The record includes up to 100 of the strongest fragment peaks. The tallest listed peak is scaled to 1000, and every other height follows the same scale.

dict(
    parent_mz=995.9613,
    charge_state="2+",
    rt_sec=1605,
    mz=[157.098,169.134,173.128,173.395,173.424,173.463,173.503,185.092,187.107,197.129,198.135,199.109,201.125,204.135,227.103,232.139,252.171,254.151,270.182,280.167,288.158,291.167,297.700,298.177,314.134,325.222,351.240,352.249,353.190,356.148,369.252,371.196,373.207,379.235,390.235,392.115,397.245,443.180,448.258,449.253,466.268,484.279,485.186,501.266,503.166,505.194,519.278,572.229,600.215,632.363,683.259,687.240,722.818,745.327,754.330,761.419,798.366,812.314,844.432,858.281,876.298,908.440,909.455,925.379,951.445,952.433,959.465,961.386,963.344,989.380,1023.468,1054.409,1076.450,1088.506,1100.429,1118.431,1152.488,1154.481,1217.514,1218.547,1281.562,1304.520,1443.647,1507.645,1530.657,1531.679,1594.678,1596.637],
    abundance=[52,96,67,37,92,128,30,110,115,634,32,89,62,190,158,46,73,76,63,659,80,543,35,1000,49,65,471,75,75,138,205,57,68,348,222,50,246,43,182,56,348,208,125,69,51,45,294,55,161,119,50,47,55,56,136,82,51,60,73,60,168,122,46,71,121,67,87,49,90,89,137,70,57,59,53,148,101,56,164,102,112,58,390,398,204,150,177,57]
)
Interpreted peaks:
y2 204.14
y3 291.17
y4 390.24
y5 519.28
y6 632.36
y8 908.44
y9 1023.47
y11 1281.56
y13 1507.65
y13++ 754.33
y14 1594.68
b2 197.13
b3 298.18
b4 397.25
b5 484.28
y2-NH3 187.11
y4-NH3 373.21
y5-H2O 501.27
y9-CH4SO 959.47
y10-CH4SO 1088.51
y13-CH4SO 1443.65
y13-H2O++ 745.33
b3-H2O 280.17
b4-H2O 379.24
b5-H2O 466.27
a2 169.13
a3 270.18
a4 369.25
SP-CO internal 157.10
TV-CO internal 173.13
SP internal 185.09
PE-CO internal 199.11
TV internal 201.13
PE internal 227.10
TVS internal 288.16
SPE internal 314.13
PEE internal 356.15
EDM(ox) internal 392.12
SPEE internal 443.18
PEEE internal 485.19
EEED internal 503.17
DM(ox)EI internal 505.19
PEEED internal 600.22
Candidate peptides:
#1 (+26)-IGTVSPEEEDM(ox)EIEVSGK, 85%
Modifications: an acetaldehyde adduct on the N-terminus and oxidation on M11 | Calculated monoisotopic mass: 1989.9089 Da | Matched intensity: 68% | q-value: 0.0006 | From protein: Cell shape-determining protein MreB (ppx, D5RDX3) | Protein positions: 226-243 | Residues the ladder does not order: I1-G2, P6-E7, M11-E12, G17-K18

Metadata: Taxon: Fusobacterium nucleatum subsp. nucleatum ATCC 23726. The sample: strain: ATCC 23726. enzyme=trypsin. Acquisition: HCD on Orbitrap Fusion.